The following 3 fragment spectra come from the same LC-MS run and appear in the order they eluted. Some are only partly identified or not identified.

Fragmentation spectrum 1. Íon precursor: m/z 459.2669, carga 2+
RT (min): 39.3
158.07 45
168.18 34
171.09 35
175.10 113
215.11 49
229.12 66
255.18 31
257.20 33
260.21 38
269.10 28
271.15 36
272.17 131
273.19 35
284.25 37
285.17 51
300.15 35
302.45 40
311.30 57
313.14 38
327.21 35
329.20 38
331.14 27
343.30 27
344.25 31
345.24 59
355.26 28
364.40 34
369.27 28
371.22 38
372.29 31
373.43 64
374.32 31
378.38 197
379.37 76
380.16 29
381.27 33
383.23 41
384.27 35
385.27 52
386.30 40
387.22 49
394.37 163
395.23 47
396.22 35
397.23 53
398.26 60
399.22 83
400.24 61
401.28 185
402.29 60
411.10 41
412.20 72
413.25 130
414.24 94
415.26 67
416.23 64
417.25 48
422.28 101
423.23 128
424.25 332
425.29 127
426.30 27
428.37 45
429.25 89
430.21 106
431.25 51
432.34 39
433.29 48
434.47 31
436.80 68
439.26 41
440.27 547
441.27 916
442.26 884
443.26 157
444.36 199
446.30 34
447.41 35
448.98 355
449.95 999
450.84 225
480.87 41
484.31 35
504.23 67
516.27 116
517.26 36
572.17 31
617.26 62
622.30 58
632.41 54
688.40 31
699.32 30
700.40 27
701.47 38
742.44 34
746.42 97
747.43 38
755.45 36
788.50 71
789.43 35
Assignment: EVGSTALLK, probability 40%; EVAKGSIGR via the M+1 peak, probability 20%; something else, probability 40%
The fragments do not clearly separate these candidates.
Precursor neutral mass: 916.519 Da
Interpreted peaks (first sequence): b2 = 229.12, y2 = 260.21, y4 = 444.36, prec-H2O++ = 449.95, y6 = 632.41, y8 = 788.50, y8 13C = 789.43

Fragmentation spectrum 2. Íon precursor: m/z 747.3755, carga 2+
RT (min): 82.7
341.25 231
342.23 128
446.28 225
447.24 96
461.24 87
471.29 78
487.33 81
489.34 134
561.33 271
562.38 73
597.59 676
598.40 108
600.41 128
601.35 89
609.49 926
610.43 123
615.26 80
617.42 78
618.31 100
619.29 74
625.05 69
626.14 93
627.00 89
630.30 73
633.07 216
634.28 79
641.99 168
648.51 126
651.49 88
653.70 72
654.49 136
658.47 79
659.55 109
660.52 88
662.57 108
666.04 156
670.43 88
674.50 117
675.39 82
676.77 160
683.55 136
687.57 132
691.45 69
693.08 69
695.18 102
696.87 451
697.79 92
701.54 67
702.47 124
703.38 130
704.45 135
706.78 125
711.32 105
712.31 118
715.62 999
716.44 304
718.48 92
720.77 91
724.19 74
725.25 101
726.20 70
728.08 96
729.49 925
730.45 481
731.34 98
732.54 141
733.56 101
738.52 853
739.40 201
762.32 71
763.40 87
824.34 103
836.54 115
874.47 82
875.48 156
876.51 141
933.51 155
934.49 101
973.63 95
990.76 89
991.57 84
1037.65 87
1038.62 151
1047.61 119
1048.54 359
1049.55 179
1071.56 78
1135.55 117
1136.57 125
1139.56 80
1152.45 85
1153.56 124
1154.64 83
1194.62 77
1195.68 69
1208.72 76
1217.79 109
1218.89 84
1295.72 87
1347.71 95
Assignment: M[Oxidation]EPFHFKN[Deamidated]SVIK, probability 98%
Theoretical neutral mass: 1492.7384 Da
Protein: Plasma protease C1 inhibitor (SERPING1, P05155)
Precursor neutral mass: 1492.736 Da
Interpreted peaks: y3-H2O = 341.25, y4 = 446.28, y8++ = 487.33, y5 = 561.33, y5 13C = 562.38, y10++ = 609.49, a5 = 630.30, b5 = 658.47, prec-H2O++ = 738.52, y7 = 836.54, b7 = 933.51, b7 13C = 934.49, y8 = 973.63, b8 = 1048.54, b8 13C = 1049.55, b9 = 1135.55, y10 = 1217.79, y10 13C = 1218.89, b11 = 1347.71

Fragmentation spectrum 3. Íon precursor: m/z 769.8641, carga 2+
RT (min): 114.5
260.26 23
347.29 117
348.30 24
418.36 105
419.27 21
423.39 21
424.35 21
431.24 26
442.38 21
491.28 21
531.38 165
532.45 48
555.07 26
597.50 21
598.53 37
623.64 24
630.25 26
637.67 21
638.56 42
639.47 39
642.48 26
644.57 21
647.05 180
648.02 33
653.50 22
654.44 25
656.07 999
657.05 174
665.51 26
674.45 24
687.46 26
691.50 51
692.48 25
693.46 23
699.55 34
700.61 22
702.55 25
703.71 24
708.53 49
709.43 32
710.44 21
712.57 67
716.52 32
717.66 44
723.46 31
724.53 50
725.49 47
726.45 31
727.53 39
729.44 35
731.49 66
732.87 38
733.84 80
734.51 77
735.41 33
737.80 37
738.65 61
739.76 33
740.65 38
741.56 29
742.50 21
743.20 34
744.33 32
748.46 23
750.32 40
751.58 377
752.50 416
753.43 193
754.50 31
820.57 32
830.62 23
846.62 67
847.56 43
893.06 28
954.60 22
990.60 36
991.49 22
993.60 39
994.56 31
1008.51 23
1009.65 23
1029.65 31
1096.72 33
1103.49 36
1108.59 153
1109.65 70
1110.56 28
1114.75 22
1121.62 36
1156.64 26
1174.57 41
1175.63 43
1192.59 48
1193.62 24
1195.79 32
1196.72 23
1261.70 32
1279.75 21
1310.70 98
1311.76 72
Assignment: DLN[Deamidated]SDM[Oxidation]DSILASLK, probability 95%
Theoretical neutral mass: 1537.7182 Da
Protein: Trifunctional enzyme subunit alpha, mitochondrial (HADHA, P40939)
Precursor neutral mass: 1537.714 Da
Interpreted peaks: y2 = 260.26, y3 = 347.29, y4 = 418.36, y4 13C = 419.27, b4 = 431.24, y5 = 531.38, y5 13C = 532.45, y6 = 644.57, y12-H2O++ = 647.05, y12++ = 656.07, y7 = 731.49, y8 = 846.62, y8 13C = 847.56, y9 = 993.60, y9 13C = 994.56, b9 = 1008.51, b10-H2O = 1103.49, y10 = 1108.59, y10 13C = 1109.65, b10 = 1121.62, b11-H2O = 1174.57, b11-NH3 = 1175.63, b11 = 1192.59, b11 13C = 1193.62, y12 = 1310.70, y12 13C = 1311.76

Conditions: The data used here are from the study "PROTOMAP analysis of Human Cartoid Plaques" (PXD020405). This one is from Homo sapiens. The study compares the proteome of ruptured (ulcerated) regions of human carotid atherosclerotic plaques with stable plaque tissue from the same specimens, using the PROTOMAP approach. Recorded for this sample: material: carotid atherosclerotic plaque tissue; clinical group: carotid atherosclerosis; method: SDS-PAGE in-gel tryptic digest, label-free LC-MS/MS; fraction: gel band 7. Digest: trypsin. Fragmentation | CID. Fragment masses are of low resolution, good to about 0.5 m/z.